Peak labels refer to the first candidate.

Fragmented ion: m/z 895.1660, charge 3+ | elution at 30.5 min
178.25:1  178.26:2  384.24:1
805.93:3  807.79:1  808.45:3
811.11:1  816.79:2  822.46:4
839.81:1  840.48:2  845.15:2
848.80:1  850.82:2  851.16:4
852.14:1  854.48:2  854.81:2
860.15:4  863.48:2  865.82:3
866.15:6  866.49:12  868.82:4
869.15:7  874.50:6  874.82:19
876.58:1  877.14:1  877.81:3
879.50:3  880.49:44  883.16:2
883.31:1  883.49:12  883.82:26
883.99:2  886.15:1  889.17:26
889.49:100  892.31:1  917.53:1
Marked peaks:
mz,ion
805.93,y14++
883.99,y15++
384.24,b3
917.53,b7
889.17,p-H2O+++
889.49,p-NH3+++
Best match: VQRLTYRRRLSYNTASNKTRLS [low, 60%]
Measured neutral mass: 2682.476 Da

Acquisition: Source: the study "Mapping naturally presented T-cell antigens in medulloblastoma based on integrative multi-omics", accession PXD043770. The sample material stems from Homo sapiens. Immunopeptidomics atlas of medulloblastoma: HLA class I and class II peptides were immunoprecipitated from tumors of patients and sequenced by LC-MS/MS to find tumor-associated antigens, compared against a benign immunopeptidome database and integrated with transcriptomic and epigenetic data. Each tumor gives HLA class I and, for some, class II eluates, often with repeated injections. Experimental condition: material: brain tumor tissue; clinical group: medulloblastoma; extract: HLA class II immunoprecipitation (Tü39 and L243). The peptides were analyzed without enzymatic digestion. Acquisition: HCD on Orbitrap Fusion Lumos.